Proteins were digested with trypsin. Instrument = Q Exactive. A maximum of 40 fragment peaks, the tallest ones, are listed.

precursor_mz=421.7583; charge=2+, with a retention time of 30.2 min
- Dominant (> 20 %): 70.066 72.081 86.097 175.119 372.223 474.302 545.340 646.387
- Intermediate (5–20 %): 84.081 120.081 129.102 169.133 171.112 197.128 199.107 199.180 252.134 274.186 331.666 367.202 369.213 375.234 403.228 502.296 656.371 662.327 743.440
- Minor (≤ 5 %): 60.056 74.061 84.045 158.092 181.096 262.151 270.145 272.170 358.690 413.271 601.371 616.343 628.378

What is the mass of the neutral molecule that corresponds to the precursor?
In daltons, 841.502, from (m/z − 1.00728) × 2.

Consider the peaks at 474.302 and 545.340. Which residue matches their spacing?
With a residue mass of 71.037, alanine (A) matches the gap of 71.038.

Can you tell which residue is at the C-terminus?
That is arginine (R).

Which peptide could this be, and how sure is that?
VPTAVLSR (0.99)

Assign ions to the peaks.
175.119 (y1) | 262.151 (y2) | 375.234 (y3) | 474.302 (y4) | 545.340 (y5) | 646.387 (y6) | 743.440 (y7) | 372.223 (y7²⁺) | 197.128 (b2) | 369.213 (b4) | 158.092 (y1-NH3) | 628.378 (y6-H2O) | 169.133 (a2) | 171.112 (AV internal) | 181.096 (PT-H2O internal) | 199.107 (PT internal) | 252.134 (PTA-H2O internal) | 270.145 (PTA internal) | 70.066 (immonium P) | 72.081 (immonium V) | 74.061 (immonium T) | 86.097 (immonium L/I)

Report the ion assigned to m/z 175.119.
The signal at m/z 175.119 corresponds to y1, namely the last residue (R), charge 1+.